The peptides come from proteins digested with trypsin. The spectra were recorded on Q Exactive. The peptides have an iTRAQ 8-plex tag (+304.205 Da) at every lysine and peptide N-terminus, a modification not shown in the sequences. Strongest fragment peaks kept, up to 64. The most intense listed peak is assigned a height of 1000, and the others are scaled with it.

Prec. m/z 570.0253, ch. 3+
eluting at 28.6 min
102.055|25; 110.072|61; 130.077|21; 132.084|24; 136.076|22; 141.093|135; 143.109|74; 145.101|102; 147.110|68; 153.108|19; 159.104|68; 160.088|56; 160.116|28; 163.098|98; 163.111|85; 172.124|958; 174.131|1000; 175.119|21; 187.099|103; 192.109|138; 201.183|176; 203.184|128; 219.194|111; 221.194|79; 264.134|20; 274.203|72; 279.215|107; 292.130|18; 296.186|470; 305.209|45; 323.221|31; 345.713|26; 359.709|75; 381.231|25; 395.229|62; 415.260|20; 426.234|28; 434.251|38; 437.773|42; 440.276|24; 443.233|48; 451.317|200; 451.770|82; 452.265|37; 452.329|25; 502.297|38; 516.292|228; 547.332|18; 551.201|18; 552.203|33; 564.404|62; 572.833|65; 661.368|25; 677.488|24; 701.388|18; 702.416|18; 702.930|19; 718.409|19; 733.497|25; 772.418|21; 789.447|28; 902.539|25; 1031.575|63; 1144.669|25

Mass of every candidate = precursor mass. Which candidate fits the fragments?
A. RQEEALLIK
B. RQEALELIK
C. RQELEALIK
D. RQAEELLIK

B, i.e. RQEALELIK. Totals of matched b and y ions: 9 for A, 13 for B, 9 for C and 9 for D.

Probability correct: 99%
Annotated peaks: 451.317 [y1], 564.404 [y2], 677.488 [y3], 718.409 [b3], 359.709 [b3^2+], 789.447 [b4], 395.229 [b4^2+], 902.539 [b5], 451.770 [b5^2+], 1031.575 [b6], 516.292 [b6^2+], 1144.669 [b7], 572.833 [b7^2+], 701.388 [b3-NH3], 772.418 [b4-NH3], 102.055 [E immonium]